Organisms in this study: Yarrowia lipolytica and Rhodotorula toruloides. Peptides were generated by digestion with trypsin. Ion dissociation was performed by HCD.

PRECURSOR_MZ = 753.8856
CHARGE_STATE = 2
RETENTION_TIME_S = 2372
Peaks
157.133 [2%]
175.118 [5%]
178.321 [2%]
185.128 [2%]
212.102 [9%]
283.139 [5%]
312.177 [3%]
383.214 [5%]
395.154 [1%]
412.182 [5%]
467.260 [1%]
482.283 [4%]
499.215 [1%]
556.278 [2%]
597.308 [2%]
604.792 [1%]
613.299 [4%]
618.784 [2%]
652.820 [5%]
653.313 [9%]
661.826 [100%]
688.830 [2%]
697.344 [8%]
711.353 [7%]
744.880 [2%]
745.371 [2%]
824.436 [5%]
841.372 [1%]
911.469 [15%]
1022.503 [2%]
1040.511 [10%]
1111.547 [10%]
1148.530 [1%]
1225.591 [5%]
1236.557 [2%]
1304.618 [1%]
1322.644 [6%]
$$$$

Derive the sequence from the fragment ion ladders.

For precursor m/z 753.8856 and charge 2+: neutral mass 1505.757 Da.

From a start of water plus a proton (19.018), the y ions read from the C-terminal end:
y1 175.118: +156.100 = R
y2 312.177: +137.059 = H
y3 383.214: +71.037 = A
y4 482.283: +99.069 = V
y5 597.308: +115.025 = D
y6 711.353: +114.045 = N
y7 824.436: +113.083 = L/I
y8 911.469: +87.033 = S
y9 1040.511: +129.042 = E
y10 1111.547: +71.036 = A
y11 1225.591: +114.044 = N
y12 1322.644: +97.053 = P
Last y ion to whole peptide (MH+): 184.12 = a gap that may be A + L/I (this step gives no order)

Take a proton (1.007) as the start and read the b series from the N-terminus:
b2 185.128: +184.121 = a gap that may be A + L/I (this step gives no order)
b(n) 467.260: +282.132 = residues not identified by this step

Putting the steps together: [gap 184.121]PNAESLNDVAHR. This is not a full sequence. Each L may be isoleucine.

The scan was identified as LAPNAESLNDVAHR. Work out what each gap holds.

184.121 Da is LA, whose residues add up to 184.121.
Peptide mass: 1505.759 Da (calculated).

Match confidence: very strong, 99%
Explained peaks: a2 = 157.133, y1 = 175.118, b2 = 185.128, int PN = 212.102, int APN = 283.139, y2 = 312.177, y3 = 383.214, int PNAE = 412.182, b5 = 467.260, y4 = 482.283, int PNAES = 499.215, y10^2+ = 556.278, y5 = 597.308, y11-NH3^2+ = 604.792, y11^2+ = 613.299, y12-H2O^2+ = 652.820, y12-NH3^2+ = 653.313, y12^2+ = 661.826, y13-NH3^2+ = 688.830, y13^2+ = 697.344, y6 = 711.353, p-H2O^2+ = 744.880, p-NH3^2+ = 745.371, y7 = 824.436, y8 = 911.469, y9-H2O = 1022.503, y9 = 1040.511, y10 = 1111.547, y11 = 1225.591, y12 = 1322.644